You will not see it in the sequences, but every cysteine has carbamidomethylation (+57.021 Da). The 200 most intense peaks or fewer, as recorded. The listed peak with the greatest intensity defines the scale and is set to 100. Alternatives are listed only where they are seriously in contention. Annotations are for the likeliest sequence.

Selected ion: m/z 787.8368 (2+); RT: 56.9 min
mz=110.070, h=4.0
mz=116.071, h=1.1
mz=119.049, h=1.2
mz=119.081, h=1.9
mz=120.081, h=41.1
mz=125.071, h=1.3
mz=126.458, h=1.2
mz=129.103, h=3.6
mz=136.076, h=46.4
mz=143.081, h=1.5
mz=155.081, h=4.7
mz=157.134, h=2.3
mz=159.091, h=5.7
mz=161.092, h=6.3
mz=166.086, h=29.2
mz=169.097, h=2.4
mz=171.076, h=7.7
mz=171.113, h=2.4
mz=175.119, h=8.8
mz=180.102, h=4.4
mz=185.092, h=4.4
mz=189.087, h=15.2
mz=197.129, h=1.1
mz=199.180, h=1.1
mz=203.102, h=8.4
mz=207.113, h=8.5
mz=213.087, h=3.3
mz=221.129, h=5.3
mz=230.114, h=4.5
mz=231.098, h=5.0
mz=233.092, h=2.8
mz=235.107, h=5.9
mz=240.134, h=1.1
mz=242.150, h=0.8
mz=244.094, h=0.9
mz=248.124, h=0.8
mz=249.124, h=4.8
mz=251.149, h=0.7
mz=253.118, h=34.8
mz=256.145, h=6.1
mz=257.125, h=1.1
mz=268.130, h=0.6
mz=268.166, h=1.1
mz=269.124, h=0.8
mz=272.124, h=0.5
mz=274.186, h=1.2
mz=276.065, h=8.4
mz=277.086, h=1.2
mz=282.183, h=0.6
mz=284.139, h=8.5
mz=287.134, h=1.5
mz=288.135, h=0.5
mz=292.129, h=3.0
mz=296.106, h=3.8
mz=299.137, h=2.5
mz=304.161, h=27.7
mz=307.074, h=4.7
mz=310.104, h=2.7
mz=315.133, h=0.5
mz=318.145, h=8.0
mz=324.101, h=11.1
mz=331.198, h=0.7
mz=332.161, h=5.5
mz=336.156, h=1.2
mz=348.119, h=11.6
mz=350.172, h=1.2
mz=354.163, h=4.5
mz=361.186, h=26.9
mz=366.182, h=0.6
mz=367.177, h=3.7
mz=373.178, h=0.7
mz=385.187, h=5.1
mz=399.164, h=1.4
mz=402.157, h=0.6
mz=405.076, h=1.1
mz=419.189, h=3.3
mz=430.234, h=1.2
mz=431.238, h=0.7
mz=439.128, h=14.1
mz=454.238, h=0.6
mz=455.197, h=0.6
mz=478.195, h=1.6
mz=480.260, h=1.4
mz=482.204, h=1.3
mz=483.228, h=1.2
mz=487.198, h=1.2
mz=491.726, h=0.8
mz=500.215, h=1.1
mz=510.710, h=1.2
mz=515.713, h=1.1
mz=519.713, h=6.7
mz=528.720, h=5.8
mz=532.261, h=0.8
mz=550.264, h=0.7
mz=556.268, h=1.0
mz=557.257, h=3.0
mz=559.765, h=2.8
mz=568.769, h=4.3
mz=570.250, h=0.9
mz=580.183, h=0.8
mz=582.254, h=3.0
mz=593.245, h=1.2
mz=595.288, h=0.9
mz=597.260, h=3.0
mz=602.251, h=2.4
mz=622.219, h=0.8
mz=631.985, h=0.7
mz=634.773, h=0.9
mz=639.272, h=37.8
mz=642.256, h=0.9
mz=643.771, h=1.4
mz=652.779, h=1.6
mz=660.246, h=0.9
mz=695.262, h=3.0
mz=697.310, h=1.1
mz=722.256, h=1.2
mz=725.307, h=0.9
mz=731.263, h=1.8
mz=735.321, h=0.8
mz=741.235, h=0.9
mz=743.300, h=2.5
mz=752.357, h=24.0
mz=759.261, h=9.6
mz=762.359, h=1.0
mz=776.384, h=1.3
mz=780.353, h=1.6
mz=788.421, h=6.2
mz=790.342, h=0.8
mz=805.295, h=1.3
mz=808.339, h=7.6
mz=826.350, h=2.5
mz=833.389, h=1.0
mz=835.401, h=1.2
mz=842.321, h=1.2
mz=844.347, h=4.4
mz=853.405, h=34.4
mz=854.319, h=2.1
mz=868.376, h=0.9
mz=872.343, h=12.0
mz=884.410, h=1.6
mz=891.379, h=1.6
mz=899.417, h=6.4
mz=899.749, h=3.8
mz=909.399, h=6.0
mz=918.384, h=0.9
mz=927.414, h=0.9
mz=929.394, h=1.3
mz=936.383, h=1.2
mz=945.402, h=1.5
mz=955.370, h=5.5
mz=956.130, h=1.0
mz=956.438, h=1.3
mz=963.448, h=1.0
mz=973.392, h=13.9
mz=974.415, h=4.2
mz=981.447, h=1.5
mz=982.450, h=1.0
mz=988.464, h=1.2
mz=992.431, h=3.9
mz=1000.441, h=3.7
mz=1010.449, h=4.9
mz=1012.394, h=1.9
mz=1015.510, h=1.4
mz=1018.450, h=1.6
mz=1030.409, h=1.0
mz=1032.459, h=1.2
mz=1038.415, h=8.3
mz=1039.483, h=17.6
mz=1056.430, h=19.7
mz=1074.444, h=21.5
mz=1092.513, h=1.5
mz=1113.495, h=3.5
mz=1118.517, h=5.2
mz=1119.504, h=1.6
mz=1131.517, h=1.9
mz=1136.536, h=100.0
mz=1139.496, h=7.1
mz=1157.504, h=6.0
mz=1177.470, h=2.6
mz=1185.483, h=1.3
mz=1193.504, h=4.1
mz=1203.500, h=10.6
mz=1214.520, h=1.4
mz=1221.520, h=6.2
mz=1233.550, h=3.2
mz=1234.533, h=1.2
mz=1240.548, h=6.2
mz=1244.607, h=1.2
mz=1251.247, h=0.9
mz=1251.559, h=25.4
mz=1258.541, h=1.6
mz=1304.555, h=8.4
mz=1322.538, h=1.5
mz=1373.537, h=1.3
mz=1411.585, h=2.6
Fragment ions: 136.08 (imm(Y)) | 159.09 (imm(W)) | 171.11 (IG internal) | 175.12 (y1) | 185.09 (DP-CO internal) | 213.09 (DP internal) | 256.15 (PW-CO internal) | 276.07 (CD internal) | 284.14 (PW internal) | 287.13 (y2-NH3) | 288.14 (WT internal) | 296.11 (a2) | 304.16 (y2) | 324.10 (b2) | 367.18 (PWT-H2O internal) | 385.19 (PWT internal) | 399.16 (DPW internal) | 402.16 (y3-NH3) | 419.19 (y3) | 439.13 (b3) | 500.22 (DPWT internal) | 559.77 (y9-H2O++) | 568.77 (y9++) | 582.25 (y4) | 639.27 (y5) | 722.26 (b5) | 752.36 (y6) | 805.30 (b6-H2O) | 835.40 (y7-H2O) | 853.41 (y7) | 918.38 (b7-H2O) | 936.38 (b7) | 1039.48 (y8) | 1118.52 (y9-H2O) | 1119.50 (y9-NH3) | 1136.54 (y9) | 1233.55 (y10-H2O) | 1234.53 (y10-NH3) | 1251.56 (y10) | 1411.59 (y11)
Interpretation: YCDPWTIGYDER, 0.99
Mods: only the fixed ones; Calculated monoisotopic mass: 1573.6507 Da; Backbone bonds with an ion: 11 of 11; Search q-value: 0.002; Source protein: Amine oxidase (SMACR_00731, A0A8S9A3S4); Location: 138-149; Species: Sordaria macrospora

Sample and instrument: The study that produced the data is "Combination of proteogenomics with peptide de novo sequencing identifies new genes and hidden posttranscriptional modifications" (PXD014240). The analysed material came from Sordaria macrospora. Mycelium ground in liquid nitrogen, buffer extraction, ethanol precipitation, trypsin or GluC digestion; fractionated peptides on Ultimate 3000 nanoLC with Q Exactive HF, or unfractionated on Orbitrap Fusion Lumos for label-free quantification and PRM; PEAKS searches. Sample details: strain: R19027 (wild type); genotype: wild type; genome: PRJNA391581; material: mycelium; time: 7 days; medium: BMM liquid medium; method: trypsin digestion, pH 8. Enzyme used for proteolysis: trypsin.